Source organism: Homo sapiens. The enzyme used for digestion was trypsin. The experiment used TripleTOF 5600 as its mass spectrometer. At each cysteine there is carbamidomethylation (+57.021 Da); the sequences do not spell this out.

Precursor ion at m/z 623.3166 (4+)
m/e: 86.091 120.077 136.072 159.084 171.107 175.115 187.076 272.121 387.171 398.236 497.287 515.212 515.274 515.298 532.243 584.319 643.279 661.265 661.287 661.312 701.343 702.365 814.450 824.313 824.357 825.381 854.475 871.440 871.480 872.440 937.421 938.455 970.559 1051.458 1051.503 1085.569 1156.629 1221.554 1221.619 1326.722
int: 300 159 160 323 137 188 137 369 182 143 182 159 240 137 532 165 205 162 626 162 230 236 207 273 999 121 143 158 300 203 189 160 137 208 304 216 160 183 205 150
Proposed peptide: KGSELWLGVDALGLNIYEQNDR
Probability: 90%
Modified residues: none | Molecular formula: C110H172N30O36 | Calculated mass: 2489.2551 Da | Precursor error: -7.1 ppm | Matched intensity: 40% | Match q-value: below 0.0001 | Protein match: Moesin (MSN, P26038) | Organism: Homo sapiens | Observed mass: 2489.237 Da | Order taken from the database: K1-L5, W6-L7, V9-D10, A11-G13, L14-N15, Q19-R22
Fragment ions:
| m/z | ion |
|---|---|
| 515.212 | y4-17 |
| 515.274 | b5 |
| 532.243 | y4 |
| 643.279 | y5-18 |
| 661.287 | y5 |
| 814.450 | b7 |
| 824.357 | y6 |
| 871.480 | b8 |
| 937.421 | y7 |
| 1085.569 | b10 |
| 1326.722 | b13 |